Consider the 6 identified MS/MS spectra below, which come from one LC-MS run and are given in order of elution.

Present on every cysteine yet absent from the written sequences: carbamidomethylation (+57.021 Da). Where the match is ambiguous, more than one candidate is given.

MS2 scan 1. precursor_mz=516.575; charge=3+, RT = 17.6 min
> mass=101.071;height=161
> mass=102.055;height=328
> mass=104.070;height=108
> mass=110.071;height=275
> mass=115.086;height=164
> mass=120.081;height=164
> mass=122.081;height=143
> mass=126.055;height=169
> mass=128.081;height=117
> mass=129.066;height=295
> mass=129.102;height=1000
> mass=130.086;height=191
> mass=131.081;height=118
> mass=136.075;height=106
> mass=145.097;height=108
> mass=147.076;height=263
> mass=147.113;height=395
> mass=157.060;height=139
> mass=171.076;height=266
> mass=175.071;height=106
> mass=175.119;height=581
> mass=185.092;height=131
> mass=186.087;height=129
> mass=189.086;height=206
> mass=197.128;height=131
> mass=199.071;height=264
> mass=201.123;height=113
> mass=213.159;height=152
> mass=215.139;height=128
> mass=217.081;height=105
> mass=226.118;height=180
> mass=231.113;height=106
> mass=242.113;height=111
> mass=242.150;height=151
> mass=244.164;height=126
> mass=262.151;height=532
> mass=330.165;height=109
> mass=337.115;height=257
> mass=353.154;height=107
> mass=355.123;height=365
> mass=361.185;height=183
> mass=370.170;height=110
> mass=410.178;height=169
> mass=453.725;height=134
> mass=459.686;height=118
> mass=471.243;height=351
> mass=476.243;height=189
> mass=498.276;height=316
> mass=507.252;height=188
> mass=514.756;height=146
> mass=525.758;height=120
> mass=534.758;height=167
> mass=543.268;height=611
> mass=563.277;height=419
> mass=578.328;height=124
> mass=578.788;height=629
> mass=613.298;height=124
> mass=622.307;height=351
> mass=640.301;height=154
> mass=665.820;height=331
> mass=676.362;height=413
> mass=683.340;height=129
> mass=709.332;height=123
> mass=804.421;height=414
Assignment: ESSSAGSHQLSTAER as its M+1 isotope
Est. probability: 99%
Monoisotopic mass: 1545.7019 Da | Residues the ladder does not order: T12-E14
Marked peaks:
> mass=101.071;height=161 [Q immonium]
> mass=102.055;height=328 [a1]
> mass=104.070;height=108 [?]
> mass=110.071;height=275 [H immonium]
> mass=115.086;height=164 [?]
> mass=120.081;height=164 [?]
> mass=122.081;height=143 [?]
> mass=126.055;height=169 [?]
> mass=128.081;height=117 [?]
> mass=129.066;height=295 [AG internal]
> mass=129.102;height=1000 [?]
> mass=130.086;height=191 [?]
> mass=131.081;height=118 [?]
> mass=136.075;height=106 [?]
> mass=145.097;height=108 [?]
> mass=147.076;height=263 [SS-CO internal]
> mass=147.113;height=395 [?]
> mass=157.060;height=139 [SS-H2O internal]
> mass=171.076;height=266 [?]
> mass=175.071;height=106 [SS internal]
> mass=175.119;height=581 [y1]
> mass=185.092;height=131 [?]
> mass=186.087;height=129 [?]
> mass=189.086;height=206 [a2]
> mass=197.128;height=131 [?]
> mass=199.071;height=264 [b2-H2O]
> mass=201.123;height=113 [LS internal]
> mass=213.159;height=152 [?]
> mass=215.139;height=128 [?]
> mass=217.081;height=105 [b2]
> mass=226.118;height=180 [?]
> mass=231.113;height=106 [?]
> mass=242.113;height=111 [?]
> mass=242.150;height=151 [QL internal]
> mass=244.164;height=126 [?]
> mass=262.151;height=532 [?]
> mass=330.165;height=109 [?]
> mass=337.115;height=257 [?]
> mass=353.154;height=107 [SHQ internal]
> mass=355.123;height=365 [?]
> mass=361.185;height=183 [?]
> mass=370.170;height=110 [?]
> mass=410.178;height=169 [GSHQ internal]
> mass=453.725;height=134 [?]
> mass=459.686;height=118 [?]
> mass=471.243;height=351 [y8 2+]
> mass=476.243;height=189 [y4]
> mass=498.276;height=316 [?]
> mass=507.252;height=188 [?]
> mass=514.756;height=146 [y9 2+]
> mass=525.758;height=120 [?]
> mass=534.758;height=167 [y10-NH3 2+]
> mass=543.268;height=611 [y10 2+]
> mass=563.277;height=419 [y5]
> mass=578.328;height=124 [?]
> mass=578.788;height=629 [y11 2+]
> mass=613.298;height=124 [y12-H2O 2+]
> mass=622.307;height=351 [y12 2+]
> mass=640.301;height=154 [?]
> mass=665.820;height=331 [y13 2+]
> mass=676.362;height=413 [y6]
> mass=683.340;height=129 [?]
> mass=709.332;height=123 [y14 2+]
> mass=804.421;height=414 [y7]

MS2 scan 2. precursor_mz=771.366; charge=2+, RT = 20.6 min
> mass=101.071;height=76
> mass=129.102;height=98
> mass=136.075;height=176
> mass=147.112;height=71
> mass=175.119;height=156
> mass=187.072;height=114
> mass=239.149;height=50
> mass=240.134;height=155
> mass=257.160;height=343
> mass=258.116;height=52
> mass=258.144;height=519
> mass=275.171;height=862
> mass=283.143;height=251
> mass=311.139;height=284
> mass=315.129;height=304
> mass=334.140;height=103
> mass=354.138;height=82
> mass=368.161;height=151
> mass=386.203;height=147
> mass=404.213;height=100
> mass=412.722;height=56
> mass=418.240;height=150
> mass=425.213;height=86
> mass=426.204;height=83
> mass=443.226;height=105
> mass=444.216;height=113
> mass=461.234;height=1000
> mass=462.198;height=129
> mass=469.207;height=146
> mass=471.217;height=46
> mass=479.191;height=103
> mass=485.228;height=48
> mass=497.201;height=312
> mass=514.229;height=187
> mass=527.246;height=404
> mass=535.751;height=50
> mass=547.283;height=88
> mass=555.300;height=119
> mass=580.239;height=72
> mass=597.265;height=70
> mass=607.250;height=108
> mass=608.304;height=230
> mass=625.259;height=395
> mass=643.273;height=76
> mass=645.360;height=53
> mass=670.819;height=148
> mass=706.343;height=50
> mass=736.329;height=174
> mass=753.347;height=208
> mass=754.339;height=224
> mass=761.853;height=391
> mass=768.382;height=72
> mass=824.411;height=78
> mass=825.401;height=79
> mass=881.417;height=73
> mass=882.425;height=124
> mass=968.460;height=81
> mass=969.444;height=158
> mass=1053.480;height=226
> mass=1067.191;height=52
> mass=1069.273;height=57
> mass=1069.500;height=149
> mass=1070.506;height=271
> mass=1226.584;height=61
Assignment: EAGGGVTSGGPDHGSVR as its M+2 isotope
Est. probability: 99%
Monoisotopic mass: 1538.7073 Da | Residues the ladder does not order: E1-G4, G5-V6, G10-D12, G14-V16
Marked peaks:
> mass=101.071;height=76 [?]
> mass=129.102;height=98 [?]
> mass=136.075;height=176 [?]
> mass=147.112;height=71 [?]
> mass=175.119;height=156 [y1]
> mass=187.072;height=114 [?]
> mass=239.149;height=50 [?]
> mass=240.134;height=155 [?]
> mass=257.160;height=343 [y2-NH3]
> mass=258.116;height=52 [?]
> mass=258.144;height=519 [?]
> mass=275.171;height=862 [?]
> mass=283.143;height=251 [?]
> mass=311.139;height=284 [?]
> mass=315.129;height=304 [b4]
> mass=334.140;height=103 [?]
> mass=354.138;height=82 [b5-H2O]
> mass=368.161;height=151 [?]
> mass=386.203;height=147 [?]
> mass=404.213;height=100 [?]
> mass=412.722;height=56 [?]
> mass=418.240;height=150 [y4]
> mass=425.213;height=86 [?]
> mass=426.204;height=83 [?]
> mass=443.226;height=105 [a6]
> mass=444.216;height=113 [?]
> mass=461.234;height=1000 [?]
> mass=462.198;height=129 [?]
> mass=469.207;height=146 [?]
> mass=471.217;height=46 [b6]
> mass=479.191;height=103 [?]
> mass=485.228;height=48 [?]
> mass=497.201;height=312 [?]
> mass=514.229;height=187 [?]
> mass=527.246;height=404 [?]
> mass=535.751;height=50 [?]
> mass=547.283;height=88 [?]
> mass=555.300;height=119 [y5]
> mass=580.239;height=72 [?]
> mass=597.265;height=70 [?]
> mass=607.250;height=108 [?]
> mass=608.304;height=230 [?]
> mass=625.259;height=395 [?]
> mass=643.273;height=76 [?]
> mass=645.360;height=53 [?]
> mass=670.819;height=148 [?]
> mass=706.343;height=50 [?]
> mass=736.329;height=174 [?]
> mass=753.347;height=208 [?]
> mass=754.339;height=224 [?]
> mass=761.853;height=391 [precursor-NH3 2+]
> mass=768.382;height=72 [?]
> mass=824.411;height=78 [y8]
> mass=825.401;height=79 [?]
> mass=881.417;height=73 [y9]
> mass=882.425;height=124 [y9 isotope]
> mass=968.460;height=81 [y10]
> mass=969.444;height=158 [?]
> mass=1053.480;height=226 [?]
> mass=1067.191;height=52 [?]
> mass=1069.273;height=57 [?]
> mass=1069.500;height=149 [y11]
> mass=1070.506;height=271 [y11 isotope]
> mass=1226.584;height=61 [?]

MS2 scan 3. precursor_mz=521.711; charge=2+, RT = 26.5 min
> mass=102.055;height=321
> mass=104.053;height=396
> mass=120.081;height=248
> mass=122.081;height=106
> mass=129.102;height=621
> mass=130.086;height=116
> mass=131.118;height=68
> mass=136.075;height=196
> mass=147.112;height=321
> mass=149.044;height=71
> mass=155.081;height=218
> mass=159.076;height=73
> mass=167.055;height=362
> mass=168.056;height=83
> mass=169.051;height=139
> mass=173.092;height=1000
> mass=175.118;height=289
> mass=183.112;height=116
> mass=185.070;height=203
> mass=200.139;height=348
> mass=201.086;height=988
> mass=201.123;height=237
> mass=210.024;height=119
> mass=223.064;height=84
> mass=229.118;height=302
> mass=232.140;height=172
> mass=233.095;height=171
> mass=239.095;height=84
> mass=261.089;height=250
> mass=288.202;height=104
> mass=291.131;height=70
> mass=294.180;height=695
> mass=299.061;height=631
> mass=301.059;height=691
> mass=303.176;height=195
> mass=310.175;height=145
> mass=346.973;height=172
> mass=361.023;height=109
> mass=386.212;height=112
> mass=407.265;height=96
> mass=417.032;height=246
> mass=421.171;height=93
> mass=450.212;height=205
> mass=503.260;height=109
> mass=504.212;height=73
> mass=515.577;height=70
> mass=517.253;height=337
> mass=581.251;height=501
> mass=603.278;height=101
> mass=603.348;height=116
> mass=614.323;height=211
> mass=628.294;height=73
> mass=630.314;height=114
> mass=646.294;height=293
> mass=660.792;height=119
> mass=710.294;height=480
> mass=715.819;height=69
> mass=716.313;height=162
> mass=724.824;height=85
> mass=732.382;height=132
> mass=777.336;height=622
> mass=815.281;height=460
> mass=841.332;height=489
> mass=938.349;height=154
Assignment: AEMEMM(ox)AGR as its M+1 isotope
Est. probability: 85%
Monoisotopic mass: 1040.4089 Da | Residues the ladder does not order: A1-E2
Marked peaks:
> mass=102.055;height=321 [E immonium]
> mass=104.053;height=396 [M immonium]
> mass=120.081;height=248 [?]
> mass=122.081;height=106 [?]
> mass=129.102;height=621 [?]
> mass=130.086;height=116 [?]
> mass=131.118;height=68 [?]
> mass=136.075;height=196 [?]
> mass=147.112;height=321 [?]
> mass=149.044;height=71 [?]
> mass=155.081;height=218 [?]
> mass=159.076;height=73 [?]
> mass=167.055;height=362 [?]
> mass=168.056;height=83 [?]
> mass=169.051;height=139 [?]
> mass=173.092;height=1000 [a2]
> mass=175.118;height=289 [y1]
> mass=183.112;height=116 [?]
> mass=185.070;height=203 [?]
> mass=200.139;height=348 [?]
> mass=201.086;height=988 [b2]
> mass=201.123;height=237 [?]
> mass=210.024;height=119 [?]
> mass=223.064;height=84 [?]
> mass=229.118;height=302 [?]
> mass=232.140;height=172 [y2]
> mass=233.095;height=171 [?]
> mass=239.095;height=84 [?]
> mass=261.089;height=250 [?]
> mass=288.202;height=104 [?]
> mass=291.131;height=70 [y5 2+]
> mass=294.180;height=695 [?]
> mass=299.061;height=631 [?]
> mass=301.059;height=691 [?]
> mass=303.176;height=195 [y3]
> mass=310.175;height=145 [?]
> mass=346.973;height=172 [?]
> mass=361.023;height=109 [?]
> mass=386.212;height=112 [y4-CH4SO]
> mass=407.265;height=96 [?]
> mass=417.032;height=246 [?]
> mass=421.171;height=93 [y7 2+]
> mass=450.212;height=205 [y4]
> mass=503.260;height=109 [?]
> mass=504.212;height=73 [?]
> mass=515.577;height=70 [?]
> mass=517.253;height=337 [y5-CH4SO]
> mass=581.251;height=501 [y5]
> mass=603.278;height=101 [?]
> mass=603.348;height=116 [?]
> mass=614.323;height=211 [?]
> mass=628.294;height=73 [?]
> mass=630.314;height=114 [?]
> mass=646.294;height=293 [y6-CH4SO]
> mass=660.792;height=119 [?]
> mass=710.294;height=480 [y6]
> mass=715.819;height=69 [?]
> mass=716.313;height=162 [?]
> mass=724.824;height=85 [?]
> mass=732.382;height=132 [?]
> mass=777.336;height=622 [y7-CH4SO]
> mass=815.281;height=460 [?]
> mass=841.332;height=489 [y7]
> mass=938.349;height=154 [?]

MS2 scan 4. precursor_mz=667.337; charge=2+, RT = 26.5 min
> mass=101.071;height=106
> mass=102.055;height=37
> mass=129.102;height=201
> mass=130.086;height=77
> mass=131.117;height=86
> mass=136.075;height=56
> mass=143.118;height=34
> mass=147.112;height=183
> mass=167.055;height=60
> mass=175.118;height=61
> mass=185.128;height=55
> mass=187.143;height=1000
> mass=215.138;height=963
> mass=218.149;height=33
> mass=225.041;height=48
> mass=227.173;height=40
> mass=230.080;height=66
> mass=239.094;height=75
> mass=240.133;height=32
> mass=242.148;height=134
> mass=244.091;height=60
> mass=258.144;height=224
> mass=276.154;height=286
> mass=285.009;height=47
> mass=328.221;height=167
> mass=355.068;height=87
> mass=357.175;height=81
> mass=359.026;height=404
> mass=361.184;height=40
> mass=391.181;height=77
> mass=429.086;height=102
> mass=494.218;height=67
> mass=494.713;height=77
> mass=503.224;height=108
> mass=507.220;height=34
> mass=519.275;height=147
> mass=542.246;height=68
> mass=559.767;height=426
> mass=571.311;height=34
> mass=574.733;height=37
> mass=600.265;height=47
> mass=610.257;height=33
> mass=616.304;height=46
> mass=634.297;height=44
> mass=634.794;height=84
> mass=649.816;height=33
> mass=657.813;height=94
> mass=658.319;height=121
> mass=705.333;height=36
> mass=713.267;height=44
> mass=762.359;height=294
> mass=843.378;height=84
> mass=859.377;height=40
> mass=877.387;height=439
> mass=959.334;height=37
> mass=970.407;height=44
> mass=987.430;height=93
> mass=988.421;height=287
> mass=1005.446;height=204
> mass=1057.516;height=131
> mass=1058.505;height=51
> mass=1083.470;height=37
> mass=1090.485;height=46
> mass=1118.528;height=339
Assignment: TLLQDGADKDEK as its M+1 isotope
Est. probability: 99%
Monoisotopic mass: 1331.6569 Da | Residues the ladder does not order: none
Marked peaks:
> mass=101.071;height=106 [Q immonium]
> mass=102.055;height=37 [E immonium]
> mass=129.102;height=201 [y1-H2O]
> mass=130.086;height=77 [y1-NH3]
> mass=131.117;height=86 [?]
> mass=136.075;height=56 [?]
> mass=143.118;height=34 [?]
> mass=147.112;height=183 [y1]
> mass=167.055;height=60 [?]
> mass=175.118;height=61 [?]
> mass=185.128;height=55 [?]
> mass=187.143;height=1000 [a2]
> mass=215.138;height=963 [b2]
> mass=218.149;height=33 [?]
> mass=225.041;height=48 [?]
> mass=227.173;height=40 [LL internal]
> mass=230.080;height=66 [?]
> mass=239.094;height=75 [?]
> mass=240.133;height=32 [?]
> mass=242.148;height=134 [LQ internal]
> mass=244.091;height=60 [QD internal]
> mass=258.144;height=224 [y2-H2O]
> mass=276.154;height=286 [y2]
> mass=285.009;height=47 [?]
> mass=328.221;height=167 [b3]
> mass=355.068;height=87 [?]
> mass=357.175;height=81 [LQD internal]
> mass=359.026;height=404 [?]
> mass=361.184;height=40 [?]
> mass=391.181;height=77 [y3]
> mass=429.086;height=102 [?]
> mass=494.218;height=67 [y9-H2O 2+]
> mass=494.713;height=77 [y9-NH3 2+]
> mass=503.224;height=108 [y9 2+]
> mass=507.220;height=34 [?]
> mass=519.275;height=147 [y4]
> mass=542.246;height=68 [?]
> mass=559.767;height=426 [y10 2+]
> mass=571.311;height=34 [b5]
> mass=574.733;height=37 [?]
> mass=600.265;height=47 [?]
> mass=610.257;height=33 [?]
> mass=616.304;height=46 [y11 2+]
> mass=634.297;height=44 [y5]
> mass=634.794;height=84 [?]
> mass=649.816;height=33 [?]
> mass=657.813;height=94 [?]
> mass=658.319;height=121 [precursor-NH3 2+]
> mass=705.333;height=36 [y6]
> mass=713.267;height=44 [?]
> mass=762.359;height=294 [y7]
> mass=843.378;height=84 [?]
> mass=859.377;height=40 [y8-H2O]
> mass=877.387;height=439 [y8]
> mass=959.334;height=37 [?]
> mass=970.407;height=44 [?]
> mass=987.430;height=93 [y9-H2O]
> mass=988.421;height=287 [y9-NH3]
> mass=1005.446;height=204 [y9]
> mass=1057.516;height=131 [b10]
> mass=1058.505;height=51 [?]
> mass=1083.470;height=37 [?]
> mass=1090.485;height=46 [?]
> mass=1118.528;height=339 [y10]

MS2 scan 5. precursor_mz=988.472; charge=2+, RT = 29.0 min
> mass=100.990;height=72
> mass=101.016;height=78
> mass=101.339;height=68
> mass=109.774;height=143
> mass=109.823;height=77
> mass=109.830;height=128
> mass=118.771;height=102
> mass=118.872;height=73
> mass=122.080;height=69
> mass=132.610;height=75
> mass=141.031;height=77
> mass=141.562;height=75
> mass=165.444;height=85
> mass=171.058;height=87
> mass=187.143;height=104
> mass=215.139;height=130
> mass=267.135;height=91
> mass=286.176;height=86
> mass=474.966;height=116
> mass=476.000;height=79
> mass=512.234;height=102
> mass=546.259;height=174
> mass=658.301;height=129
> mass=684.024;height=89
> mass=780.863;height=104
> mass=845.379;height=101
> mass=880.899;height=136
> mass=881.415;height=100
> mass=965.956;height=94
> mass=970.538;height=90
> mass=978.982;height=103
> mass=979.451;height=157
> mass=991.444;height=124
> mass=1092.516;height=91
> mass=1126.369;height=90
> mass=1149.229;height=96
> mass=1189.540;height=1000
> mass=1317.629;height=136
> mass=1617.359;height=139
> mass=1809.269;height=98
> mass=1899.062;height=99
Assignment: TLAENEKPTSGSVDENQR as its M+1 isotope
Est. probability: 90%
Monoisotopic mass: 1973.9290 Da | Residues the ladder does not order: T1-L2, N5-E6, P8-T9, S10-D14, E15-R18
Marked peaks:
> mass=100.990;height=72 [?]
> mass=101.016;height=78 [?]
> mass=101.339;height=68 [?]
> mass=109.774;height=143 [?]
> mass=109.823;height=77 [?]
> mass=109.830;height=128 [?]
> mass=118.771;height=102 [?]
> mass=118.872;height=73 [?]
> mass=122.080;height=69 [?]
> mass=132.610;height=75 [?]
> mass=141.031;height=77 [?]
> mass=141.562;height=75 [?]
> mass=165.444;height=85 [?]
> mass=171.058;height=87 [?]
> mass=187.143;height=104 [a2]
> mass=215.139;height=130 [b2]
> mass=267.135;height=91 [?]
> mass=286.176;height=86 [b3]
> mass=474.966;height=116 [?]
> mass=476.000;height=79 [?]
> mass=512.234;height=102 [b5-NH3]
> mass=546.259;height=174 [y4]
> mass=658.301;height=129 [b6]
> mass=684.024;height=89 [?]
> mass=780.863;height=104 [y14 2+]
> mass=845.379;height=101 [y15 2+]
> mass=880.899;height=136 [y16 2+]
> mass=881.415;height=100 [?]
> mass=965.956;height=94 [?]
> mass=970.538;height=90 [?]
> mass=978.982;height=103 [?]
> mass=979.451;height=157 [precursor-NH3 2+]
> mass=991.444;height=124 [y9]
> mass=1092.516;height=91 [?]
> mass=1126.369;height=90 [?]
> mass=1149.229;height=96 [?]
> mass=1189.540;height=1000 [y11]
> mass=1317.629;height=136 [y12]
> mass=1617.359;height=139 [?]
> mass=1809.269;height=98 [?]
> mass=1899.062;height=99 [?]

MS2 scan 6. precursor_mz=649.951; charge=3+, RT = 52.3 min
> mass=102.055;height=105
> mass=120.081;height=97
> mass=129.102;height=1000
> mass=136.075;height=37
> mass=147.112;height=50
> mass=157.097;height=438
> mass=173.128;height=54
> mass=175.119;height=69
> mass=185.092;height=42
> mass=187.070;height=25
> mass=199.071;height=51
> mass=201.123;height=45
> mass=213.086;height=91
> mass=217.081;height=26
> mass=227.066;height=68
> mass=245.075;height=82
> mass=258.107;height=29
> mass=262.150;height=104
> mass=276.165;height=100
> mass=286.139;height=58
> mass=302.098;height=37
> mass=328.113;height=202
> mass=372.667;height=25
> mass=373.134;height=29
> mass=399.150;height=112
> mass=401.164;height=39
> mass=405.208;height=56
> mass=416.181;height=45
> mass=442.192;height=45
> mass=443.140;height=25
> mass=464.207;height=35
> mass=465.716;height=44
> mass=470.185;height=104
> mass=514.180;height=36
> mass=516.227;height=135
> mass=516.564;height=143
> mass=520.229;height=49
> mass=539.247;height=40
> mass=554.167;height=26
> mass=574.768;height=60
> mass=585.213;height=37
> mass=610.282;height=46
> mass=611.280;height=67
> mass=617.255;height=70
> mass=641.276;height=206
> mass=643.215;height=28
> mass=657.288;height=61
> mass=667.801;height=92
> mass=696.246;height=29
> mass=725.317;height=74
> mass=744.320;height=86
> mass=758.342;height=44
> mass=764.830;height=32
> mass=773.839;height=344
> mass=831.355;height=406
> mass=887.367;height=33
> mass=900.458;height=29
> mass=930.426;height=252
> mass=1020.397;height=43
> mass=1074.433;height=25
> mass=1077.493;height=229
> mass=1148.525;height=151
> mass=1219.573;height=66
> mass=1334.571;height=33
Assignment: GVEDPDDAAFVSSHDETR as its M+1 isotope
Est. probability: 99%
Monoisotopic mass: 1945.8290 Da | Residues the ladder does not order: G1-V2
Marked peaks:
> mass=102.055;height=105 [E immonium]
> mass=120.081;height=97 [F immonium]
> mass=129.102;height=1000 [a2]
> mass=136.075;height=37 [?]
> mass=147.112;height=50 [?]
> mass=157.097;height=438 [b2]
> mass=173.128;height=54 [?]
> mass=175.119;height=69 [y1]
> mass=185.092;height=42 [DP-CO internal]
> mass=187.070;height=25 [DA internal]
> mass=199.071;height=51 [?]
> mass=201.123;height=45 [?]
> mass=213.086;height=91 [DP internal]
> mass=217.081;height=26 [ED-CO internal]
> mass=227.066;height=68 [ED-H2O internal]
> mass=245.075;height=82 [ED internal]
> mass=258.107;height=29 [DAA internal]
> mass=262.150;height=104 [?]
> mass=276.165;height=100 [y2]
> mass=286.139;height=58 [b3]
> mass=302.098;height=37 [DDA internal]
> mass=328.113;height=202 [DPD internal]
> mass=372.667;height=25 [y6 2+]
> mass=373.134;height=29 [DDAA internal]
> mass=399.150;height=112 [PDDA internal]
> mass=401.164;height=39 [b4]
> mass=405.208;height=56 [y3]
> mass=416.181;height=45 [y7 2+]
> mass=442.192;height=45 [?]
> mass=443.140;height=25 [DPDD internal]
> mass=464.207;height=35 [?]
> mass=465.716;height=44 [y8 2+]
> mass=470.185;height=104 [PDDAA internal]
> mass=514.180;height=36 [?]
> mass=516.227;height=135 [?]
> mass=516.564;height=143 [?]
> mass=520.229;height=49 [y4]
> mass=539.247;height=40 [y9 2+]
> mass=554.167;height=26 [?]
> mass=574.768;height=60 [y10 2+]
> mass=585.213;height=37 [?]
> mass=610.282;height=46 [y11 2+]
> mass=611.280;height=67 [?]
> mass=617.255;height=70 [PDDAAF internal]
> mass=641.276;height=206 [?]
> mass=643.215;height=28 [?]
> mass=657.288;height=61 [y5]
> mass=667.801;height=92 [y12 2+]
> mass=696.246;height=29 [?]
> mass=725.317;height=74 [y13 2+]
> mass=744.320;height=86 [y6]
> mass=758.342;height=44 [?]
> mass=764.830;height=32 [y14-H2O 2+]
> mass=773.839;height=344 [y14 2+]
> mass=831.355;height=406 [y7]
> mass=887.367;height=33 [y16-NH3 2+]
> mass=900.458;height=29 [?]
> mass=930.426;height=252 [y8]
> mass=1020.397;height=43 [?]
> mass=1074.433;height=25 [?]
> mass=1077.493;height=229 [y9]
> mass=1148.525;height=151 [y10]
> mass=1219.573;height=66 [y11]
> mass=1334.571;height=33 [?]

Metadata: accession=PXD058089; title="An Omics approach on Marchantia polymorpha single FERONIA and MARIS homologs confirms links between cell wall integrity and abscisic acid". Sample organism: Marchantia polymorpha. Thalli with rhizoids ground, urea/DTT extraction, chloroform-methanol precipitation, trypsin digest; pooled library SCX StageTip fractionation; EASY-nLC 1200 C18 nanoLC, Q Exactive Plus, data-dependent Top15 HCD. Recorded for this sample: run type: fraction series; material: thallus with rhizoids; pooled conditions: Tak-1, Tak-2, Mpfer-1, Mpmri-1; extract: strong cation exchange fractionation; fraction: SCX fraction 6. The protease here was trypsin. MS/MS on Q Exactive Plus, fragmentation by HCD.